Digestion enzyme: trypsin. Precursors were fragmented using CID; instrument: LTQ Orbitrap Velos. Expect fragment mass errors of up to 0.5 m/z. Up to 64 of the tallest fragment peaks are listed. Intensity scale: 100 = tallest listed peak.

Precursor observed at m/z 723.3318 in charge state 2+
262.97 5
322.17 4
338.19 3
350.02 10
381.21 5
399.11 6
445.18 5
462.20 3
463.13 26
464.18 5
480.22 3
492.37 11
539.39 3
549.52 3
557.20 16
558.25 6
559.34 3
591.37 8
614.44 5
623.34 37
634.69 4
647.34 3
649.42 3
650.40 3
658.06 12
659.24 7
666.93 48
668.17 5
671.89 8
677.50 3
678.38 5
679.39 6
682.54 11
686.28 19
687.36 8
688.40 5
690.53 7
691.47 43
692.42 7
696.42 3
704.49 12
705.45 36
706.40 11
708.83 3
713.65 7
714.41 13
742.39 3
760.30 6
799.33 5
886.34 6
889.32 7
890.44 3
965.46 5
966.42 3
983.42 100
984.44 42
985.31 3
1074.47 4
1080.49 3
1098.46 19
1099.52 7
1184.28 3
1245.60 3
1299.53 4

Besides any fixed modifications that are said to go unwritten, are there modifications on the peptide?
Reportable modification: yes; oxidation on M3.

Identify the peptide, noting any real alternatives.
- ISM(+15.99)DPSIEGTHDK [almost certain, 99%]

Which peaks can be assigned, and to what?
399.11 y3; 557.20 y5; 686.28 y6; 799.33 y7; 886.34 y8; 983.42 y9; 492.37 y9^2; 1098.46 y10; 1245.60 y11; 623.34 y11^2; 666.93 y12^2; 463.13 b4; 647.34 b6; 760.30 b7; 889.32 b8; 1299.53 b12; 381.21 y3-18; 965.46 y9-18; 1080.49 y10-18; 445.18 b4-18; 742.39 b7-18; 714.41 p-18^2; 464.18 b4 13C; 558.25 y5 13C; 687.36 y6 13C; 890.44 b8 13C; 984.44 y9 13C; 1099.52 y10 13C